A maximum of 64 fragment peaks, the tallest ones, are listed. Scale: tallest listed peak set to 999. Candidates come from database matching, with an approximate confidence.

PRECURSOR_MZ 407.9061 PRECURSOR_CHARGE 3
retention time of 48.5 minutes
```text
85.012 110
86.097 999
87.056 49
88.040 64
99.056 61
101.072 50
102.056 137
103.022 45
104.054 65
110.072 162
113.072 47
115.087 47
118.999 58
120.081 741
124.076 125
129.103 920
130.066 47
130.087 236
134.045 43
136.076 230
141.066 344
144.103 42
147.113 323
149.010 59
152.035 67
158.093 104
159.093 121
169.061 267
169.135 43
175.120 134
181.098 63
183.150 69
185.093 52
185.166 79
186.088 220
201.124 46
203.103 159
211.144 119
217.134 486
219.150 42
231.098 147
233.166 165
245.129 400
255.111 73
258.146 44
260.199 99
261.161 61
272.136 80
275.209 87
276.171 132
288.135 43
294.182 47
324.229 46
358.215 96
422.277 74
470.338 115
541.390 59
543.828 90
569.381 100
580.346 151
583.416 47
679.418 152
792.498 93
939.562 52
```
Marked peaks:
- 147.113: y1 +K
- 275.209: y2 +K
- 422.277: y3 +F
- 580.346: y5 +GT
- 679.418: y6 +V
- 792.498: y7 +I
- 939.562: y8 +F
- 186.088: b2 +AN
- 129.103: y1-H2O
- 130.087: y1-NH3
- 169.061: b2-NH3
- 158.093: a2
- 258.146: int VGT
- 358.215: int PFI
- 86.097: imm. L/I
- 87.056: imm. N
- 120.081: imm. F
Leading candidate: ANPFIVGTFKK
Reliability: very high, 99%
PTMs: none
Monoisotopic mass: 1220.6917 Da
Precursor mass error: +3.9 ppm
Intensity explained: 48%
Bond coverage: 8 of 10
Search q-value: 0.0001
Protein: Ribonuclease R (vacB, Q1Q6K5)
Protein's organism: Kuenenia stuttgartiensis
Neutral mass: 1220.696 Da

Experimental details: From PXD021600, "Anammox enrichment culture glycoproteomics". Species listed for the study: Candidatus Kuenenia stuttgartensis and Candidatus Brocadia sapporoensis. Conditions of this sample: material: enrichment culture biomass. Protein cleavage by trypsin. MS2 spectra: HCD, acquired on Q Exactive.